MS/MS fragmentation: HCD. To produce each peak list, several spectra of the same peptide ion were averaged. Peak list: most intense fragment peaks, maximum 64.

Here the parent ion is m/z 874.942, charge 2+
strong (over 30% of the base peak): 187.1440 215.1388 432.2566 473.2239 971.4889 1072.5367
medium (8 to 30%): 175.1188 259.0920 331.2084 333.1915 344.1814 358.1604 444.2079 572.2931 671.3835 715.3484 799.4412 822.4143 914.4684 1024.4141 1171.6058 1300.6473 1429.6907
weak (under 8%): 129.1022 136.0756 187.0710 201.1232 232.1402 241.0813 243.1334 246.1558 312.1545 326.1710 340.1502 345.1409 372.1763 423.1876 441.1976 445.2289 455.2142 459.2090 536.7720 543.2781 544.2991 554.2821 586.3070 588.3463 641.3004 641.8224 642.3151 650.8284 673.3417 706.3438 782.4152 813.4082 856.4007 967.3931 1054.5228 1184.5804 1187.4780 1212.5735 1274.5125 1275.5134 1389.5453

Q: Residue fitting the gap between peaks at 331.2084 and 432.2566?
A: The match is threonine (T): gap 101.0482, residue mass 101.0477.

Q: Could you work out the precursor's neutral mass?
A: 1747.869 Da = 2 × (m/z − 1.00728).

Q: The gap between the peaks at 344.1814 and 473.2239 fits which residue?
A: The residue matching the gap of 129.0425 is glutamate (E), residue mass 129.0426.

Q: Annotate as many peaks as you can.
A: 175.1188 -> y1 +R; 331.2084 -> y3 +GV; 432.2566 -> y4 +T; 588.3463 -> y6 +GV; 215.1388 -> b2 +TL; 344.1814 -> b3 +E; 473.2239 -> b4 +E; 572.2931 -> b5 +V; 673.3417 -> b6 +T; 326.1710 -> b3-H2O; 455.2142 -> b4-H2O; 554.2821 -> b5-H2O; 187.1440 -> a2; 445.2289 -> a4; 544.2991 -> a5; 340.1502 -> int. EEV-H2O; 358.1604 -> int. EEV; 372.1763 -> int. LEE; 459.2090 -> int. EEVT

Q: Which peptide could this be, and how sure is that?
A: TLEEVTGDQR[+31.9898]GVTGVR (prob. 0.99)

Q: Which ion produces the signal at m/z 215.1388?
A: m/z 215.1388 is due to b2, that is, the first 2 residues (TL), charge 1+.